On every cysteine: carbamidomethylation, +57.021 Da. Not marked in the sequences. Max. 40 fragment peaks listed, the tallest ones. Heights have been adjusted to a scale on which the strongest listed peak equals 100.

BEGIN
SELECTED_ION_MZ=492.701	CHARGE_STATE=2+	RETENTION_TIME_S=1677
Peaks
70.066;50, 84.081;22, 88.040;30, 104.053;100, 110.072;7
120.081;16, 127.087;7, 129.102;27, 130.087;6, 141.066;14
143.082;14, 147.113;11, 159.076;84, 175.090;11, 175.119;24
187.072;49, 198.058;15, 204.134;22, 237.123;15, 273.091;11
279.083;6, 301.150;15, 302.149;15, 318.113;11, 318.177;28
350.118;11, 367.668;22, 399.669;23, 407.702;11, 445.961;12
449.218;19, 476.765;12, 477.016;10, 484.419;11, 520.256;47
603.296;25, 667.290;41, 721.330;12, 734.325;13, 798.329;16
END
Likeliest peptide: DAMM[Oxidation]AMNGK (0.99)
Modifications: oxidation on M4 | Molecular formula: C37H65N11O14S3 | Monoisotopic mass: 983.3875 Da | Intensity explained: 69% | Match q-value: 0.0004 | Source protein: Cold-inducible RNA-binding protein (CIRBP, Q14011) | Taxon: Homo sapiens | Residues the ladder does not order: D1-A2
Fragment annotation: 104.053 imm M; 159.076 a2; 187.072 b2; 520.256 y5; 667.290 y6; 88.040 a1; 318.177 y3; 129.102 y1-H2O; 603.296 y6-CH4SO; 399.669 y7²⁺; 84.081 imm K-NH3; 204.134 y2; 367.668 y7-CH4SO²⁺; 449.218 y4; 798.329 y7; 301.150 y3-NH3; 318.113 b3; 147.113 y1; 350.118 internal AMM[Oxidation]; 279.083 internal MM[Oxidation]; 130.087 y1-NH3

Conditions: Organism: Homo sapiens. Protein cleavage by trypsin. Which fragmentation method? HCD.